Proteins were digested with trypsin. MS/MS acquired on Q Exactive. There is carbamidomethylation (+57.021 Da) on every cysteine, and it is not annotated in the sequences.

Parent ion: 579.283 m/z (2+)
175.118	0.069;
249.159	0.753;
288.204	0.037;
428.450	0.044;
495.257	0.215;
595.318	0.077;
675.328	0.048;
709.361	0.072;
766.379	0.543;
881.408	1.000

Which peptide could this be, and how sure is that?
YIDGNGYSLR (firm, 99%)

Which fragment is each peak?
y1	175.118
a2	249.159
y2	288.204
y5	595.318
y6	709.361
y7	766.379
y8	881.408

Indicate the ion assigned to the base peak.
You are looking at y8 at m/z 881.408, which corresponds to the last 8 residues (DGNGYSLR), charge 1+.

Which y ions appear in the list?
y1, y2, y5, y6, y7 and y8.

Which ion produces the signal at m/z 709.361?
The signal at m/z 709.361 corresponds to y6, namely the last 6 residues (NGYSLR), charge 1+.

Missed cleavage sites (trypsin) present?
No.